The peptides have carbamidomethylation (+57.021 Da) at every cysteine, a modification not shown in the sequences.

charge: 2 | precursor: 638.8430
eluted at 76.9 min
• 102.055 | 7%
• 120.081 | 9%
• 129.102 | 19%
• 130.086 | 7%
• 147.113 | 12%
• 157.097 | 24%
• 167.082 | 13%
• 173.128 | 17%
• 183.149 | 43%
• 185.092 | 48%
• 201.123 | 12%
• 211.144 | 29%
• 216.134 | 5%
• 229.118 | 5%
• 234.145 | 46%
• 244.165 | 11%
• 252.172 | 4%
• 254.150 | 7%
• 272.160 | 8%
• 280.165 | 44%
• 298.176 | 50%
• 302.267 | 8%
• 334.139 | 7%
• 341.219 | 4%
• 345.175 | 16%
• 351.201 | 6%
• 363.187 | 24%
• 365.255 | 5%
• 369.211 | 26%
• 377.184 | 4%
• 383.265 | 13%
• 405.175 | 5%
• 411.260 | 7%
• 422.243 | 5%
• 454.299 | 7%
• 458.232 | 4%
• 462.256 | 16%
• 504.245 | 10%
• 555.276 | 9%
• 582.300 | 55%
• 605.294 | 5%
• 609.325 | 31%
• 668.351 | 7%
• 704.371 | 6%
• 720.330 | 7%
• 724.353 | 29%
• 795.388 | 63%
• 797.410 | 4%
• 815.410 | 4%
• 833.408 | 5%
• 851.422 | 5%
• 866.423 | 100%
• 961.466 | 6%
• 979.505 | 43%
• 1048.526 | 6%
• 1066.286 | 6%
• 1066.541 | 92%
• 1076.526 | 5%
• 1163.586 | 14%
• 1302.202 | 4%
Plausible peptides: {"LPSLAADFVESK": "99%"}
PTMs: none
Molecular formula: C58H93N13O19
Bond coverage: 11 of 11
Source protein: Albumin (ALB, P02768)
Organism: Homo sapiens
Measured neutral mass: 1275.671 Da
Peptide ends: one end was not made by the enzyme
Order not fixed by the main ion series: none
Annotation:
• 102.055 | 7% immonium E
• 120.081 | 9% immonium F
• 129.102 | 19% y1-18
• 130.086 | 7% y1-17
• 147.113 | 12% y1
• 157.097 | 24% internal PS-28
• 167.082 | 13% internal PS-18
• 173.128 | 17% internal SL-28
• 183.149 | 43% a2
• 185.092 | 48% internal PS
• 201.123 | 12% internal SL
• 211.144 | 29% b2
• 216.134 | 5% y2-18
• 229.118 | 5% internal VE
• 234.145 | 46% y2
• 244.165 | 11% ?
• 252.172 | 4% ?
• 254.150 | 7% internal SLA-18
• 272.160 | 8% internal SLA
• 280.165 | 44% b3-18
• 298.176 | 50% b3
• 302.267 | 8% ?
• 334.139 | 7% internal ADF
• 341.219 | 4% ?
• 345.175 | 16% y3-18
• 351.201 | 6% ?
• 363.187 | 24% y3
• 365.255 | 5% ?
• 369.211 | 26% internal PSLA
• 377.184 | 4% ?
• 383.265 | 13% a4
• 405.175 | 5% internal AADF
• 411.260 | 7% b4
• 422.243 | 5% ?
• 454.299 | 7% ?
• 458.232 | 4% ?
• 462.256 | 16% y4
• 504.245 | 10% ?
• 555.276 | 9% internal PSLAAD
• 582.300 | 55% y11^2
• 605.294 | 5% ?
• 609.325 | 31% y5
• 668.351 | 7% ?
• 704.371 | 6% ?
• 720.330 | 7% ?
• 724.353 | 29% y6
• 795.388 | 63% y7
• 797.410 | 4% ?
• 815.410 | 4% ?
• 833.408 | 5% ?
• 851.422 | 5% ?
• 866.423 | 100% y8
• 961.466 | 6% ?
• 979.505 | 43% y9
• 1048.526 | 6% y10-18
• 1066.286 | 6% ?
• 1066.541 | 92% y10
• 1076.526 | 5% ?
• 1163.586 | 14% y11
• 1302.202 | 4% ?

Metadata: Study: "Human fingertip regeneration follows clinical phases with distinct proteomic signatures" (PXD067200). Sample origin: Homo sapiens. Wound fluid proteins separated by gel; gel regions excised, reduced, alkylated, in-gel trypsin digested; retention time peptide standards spiked; nano-LC with trap column, 90 min gradient; Q Exactive HF data-dependent acquisition, label-free. The sample: material: wound fluid; clinical group: fingertip amputation wound; treatment: silicone finger cap. The protein sample was treated with trypsin for digestion. Measured on Q Exactive HF.